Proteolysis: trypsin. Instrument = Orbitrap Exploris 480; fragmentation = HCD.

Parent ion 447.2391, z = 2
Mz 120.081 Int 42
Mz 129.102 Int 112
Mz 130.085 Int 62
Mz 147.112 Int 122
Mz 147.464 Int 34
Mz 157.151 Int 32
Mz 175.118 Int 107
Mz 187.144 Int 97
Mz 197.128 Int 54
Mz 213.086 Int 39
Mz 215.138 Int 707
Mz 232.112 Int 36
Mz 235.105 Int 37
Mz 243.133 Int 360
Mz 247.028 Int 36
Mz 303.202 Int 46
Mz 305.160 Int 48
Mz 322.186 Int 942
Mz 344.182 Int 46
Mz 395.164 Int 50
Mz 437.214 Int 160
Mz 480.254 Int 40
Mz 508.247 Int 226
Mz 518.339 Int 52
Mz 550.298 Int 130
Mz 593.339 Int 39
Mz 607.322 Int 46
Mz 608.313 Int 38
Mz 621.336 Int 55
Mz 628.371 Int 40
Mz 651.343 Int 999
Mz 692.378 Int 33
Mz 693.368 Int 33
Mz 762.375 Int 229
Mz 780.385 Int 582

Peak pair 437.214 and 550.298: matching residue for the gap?
The residue mass of leucine or isoleucine (L/I) is 113.084, which matches the gap of 113.084.

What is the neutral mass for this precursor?
First m/z − 1.00728, then × 2: 892.464 Da.

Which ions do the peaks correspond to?
120.081: imm(F) | 175.118: y1 | 215.138: a2 | 243.133: b2 | 305.160: y2-NH3 | 322.186: y2 | 344.182: b3 | 437.214: y3 | 550.298: y4 | 651.343: y5 | 762.375: y6-H2O | 780.385: y6

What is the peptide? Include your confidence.
IETIDFR
How sure: 99%

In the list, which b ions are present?
b2 and b3.

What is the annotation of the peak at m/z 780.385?
It is y6 at m/z 780.385: the last 6 residues (ETIDFR), charge 1+.

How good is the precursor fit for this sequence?
The calculated m/z comes out at 447.2400, for an error of -2.0 ppm.